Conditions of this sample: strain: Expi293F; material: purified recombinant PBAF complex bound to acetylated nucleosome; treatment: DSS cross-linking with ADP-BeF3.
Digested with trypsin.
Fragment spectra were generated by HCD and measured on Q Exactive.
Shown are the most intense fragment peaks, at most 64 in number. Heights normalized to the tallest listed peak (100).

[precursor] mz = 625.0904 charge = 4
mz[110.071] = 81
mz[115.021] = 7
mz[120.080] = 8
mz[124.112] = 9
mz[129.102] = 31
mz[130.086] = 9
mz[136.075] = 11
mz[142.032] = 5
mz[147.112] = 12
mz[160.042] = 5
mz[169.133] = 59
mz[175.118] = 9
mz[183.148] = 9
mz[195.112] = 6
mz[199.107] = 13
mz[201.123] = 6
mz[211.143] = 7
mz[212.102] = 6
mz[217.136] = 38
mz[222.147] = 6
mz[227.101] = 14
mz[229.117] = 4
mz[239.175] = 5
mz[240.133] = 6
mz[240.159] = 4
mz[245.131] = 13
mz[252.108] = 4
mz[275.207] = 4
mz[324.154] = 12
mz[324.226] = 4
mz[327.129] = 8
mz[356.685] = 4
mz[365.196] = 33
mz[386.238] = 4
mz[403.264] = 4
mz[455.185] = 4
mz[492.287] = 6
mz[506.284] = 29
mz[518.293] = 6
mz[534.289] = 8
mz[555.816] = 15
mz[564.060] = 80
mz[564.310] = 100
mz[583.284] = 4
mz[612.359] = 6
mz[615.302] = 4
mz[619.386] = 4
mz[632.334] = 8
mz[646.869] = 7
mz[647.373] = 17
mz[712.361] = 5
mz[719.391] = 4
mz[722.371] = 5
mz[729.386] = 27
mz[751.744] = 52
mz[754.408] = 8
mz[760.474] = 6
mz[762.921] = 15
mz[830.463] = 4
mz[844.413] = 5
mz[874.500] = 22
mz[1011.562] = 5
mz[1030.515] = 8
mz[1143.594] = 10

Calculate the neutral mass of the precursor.
2496.332 Da, the result of (m/z minus 1.00728) times 4.

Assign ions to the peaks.
147.112 = y1+; 275.207 = y2+; 403.264 = y3+; 518.293 = y4+; 632.334 = y5+; 729.386 = y6+; 365.196 = y6++; 844.413 = y7+; 1030.515 = y9+; 1143.594 = y10+; 719.391 = y19+++; 751.744 = y20+++; 564.060 = y20++++; 245.131 = b2+; 129.102 = y1-H2O+; 130.086 = y1-NH3+; 386.238 = y3-NH3+; 615.302 = y5-NH3+; 712.361 = y6-NH3+; 356.685 = y6-NH3++; 217.136 = a2+; 324.154 = int(PPE); 324.226 = int(PII); 327.129 = int(DPN); 455.185 = int(PNDQ); 534.289 = int(PPEPI); 583.284 = int(PNDQK); 647.373 = int(PPEPII); 110.071 = Imm-H; 564.310 = y20++++ M+1

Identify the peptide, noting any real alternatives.
LMPPEPIIINHVISVDPNDQKK - near certain, 99%